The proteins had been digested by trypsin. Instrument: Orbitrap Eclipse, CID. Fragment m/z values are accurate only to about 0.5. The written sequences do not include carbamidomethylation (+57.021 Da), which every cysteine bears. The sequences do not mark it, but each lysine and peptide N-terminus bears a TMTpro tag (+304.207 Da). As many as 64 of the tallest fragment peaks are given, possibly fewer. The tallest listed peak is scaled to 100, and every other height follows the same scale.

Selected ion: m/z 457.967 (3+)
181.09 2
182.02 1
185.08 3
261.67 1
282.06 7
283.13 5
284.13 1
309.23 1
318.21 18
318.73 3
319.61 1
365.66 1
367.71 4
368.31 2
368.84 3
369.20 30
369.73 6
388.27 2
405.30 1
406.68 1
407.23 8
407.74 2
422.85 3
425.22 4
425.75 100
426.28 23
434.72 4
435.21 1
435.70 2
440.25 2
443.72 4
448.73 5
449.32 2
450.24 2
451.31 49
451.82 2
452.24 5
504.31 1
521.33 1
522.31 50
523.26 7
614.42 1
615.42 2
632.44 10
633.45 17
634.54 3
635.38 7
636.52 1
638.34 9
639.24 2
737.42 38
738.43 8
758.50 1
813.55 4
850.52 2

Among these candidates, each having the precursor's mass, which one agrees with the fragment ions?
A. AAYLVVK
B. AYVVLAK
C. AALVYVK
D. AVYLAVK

Candidate B: AYVVLAK. Count the b and y ions that match: 1 for A, 9 for B, 2 for C and 4 for D.

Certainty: 99%
Peak identities:
318.21  y3^2+
367.71  y4^2+
369.20  b4^2+
425.75  b5^2+
451.31  y1
522.31  y2
523.26  y2 isotope
635.38  y3
636.52  y3 isotope
638.34  b3
639.24  b3 isotope
737.42  b4
738.43  b4 isotope
850.52  b5